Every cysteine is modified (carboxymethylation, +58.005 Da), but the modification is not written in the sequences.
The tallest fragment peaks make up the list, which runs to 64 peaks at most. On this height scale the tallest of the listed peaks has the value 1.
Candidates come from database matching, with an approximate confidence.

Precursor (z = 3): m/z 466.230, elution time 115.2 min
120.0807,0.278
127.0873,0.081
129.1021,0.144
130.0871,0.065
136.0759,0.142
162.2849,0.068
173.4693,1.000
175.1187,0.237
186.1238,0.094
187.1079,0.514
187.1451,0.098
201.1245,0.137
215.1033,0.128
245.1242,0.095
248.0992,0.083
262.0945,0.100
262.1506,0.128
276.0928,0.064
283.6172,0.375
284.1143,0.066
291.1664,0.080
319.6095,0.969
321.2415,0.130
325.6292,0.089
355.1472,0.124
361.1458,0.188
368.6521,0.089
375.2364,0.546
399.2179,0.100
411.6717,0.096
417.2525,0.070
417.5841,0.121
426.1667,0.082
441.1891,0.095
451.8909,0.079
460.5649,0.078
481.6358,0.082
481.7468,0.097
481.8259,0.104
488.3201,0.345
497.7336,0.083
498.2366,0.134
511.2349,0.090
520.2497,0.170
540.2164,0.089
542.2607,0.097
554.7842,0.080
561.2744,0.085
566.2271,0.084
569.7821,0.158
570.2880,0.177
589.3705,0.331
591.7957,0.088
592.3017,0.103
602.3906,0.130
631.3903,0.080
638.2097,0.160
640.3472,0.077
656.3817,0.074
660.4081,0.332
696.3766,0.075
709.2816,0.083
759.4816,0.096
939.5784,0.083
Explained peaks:
  175.1187 y_1
  262.1506 y_2
  375.2364 y_3
  488.3201 y_4
  589.3705 y_5
  660.4081 y_6
  759.4816 y_7
  542.2607 y_10²⁺
  591.7957 y_11²⁺
  215.1033 b_2
  638.2097 b_6
  245.1242 y_2-NH3
  187.1079 a_2
  592.3017 y_11²⁺ iso1
Peptide call: DVVGNDVATILSR with a calcium ion in place of two protons (+37.947 Da); the site is not settled (90%)
Observed mass: 1395.668 Da

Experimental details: The biological material was derived from Homo sapiens. Conditions of this sample: material: immortalized podocytes, streptavidin pulldown; treatment: BioID bait Rac1; genotype: nucleotide-free mutant. The protein sample was treated with trypsin for digestion. The data come from Orbitrap Fusion.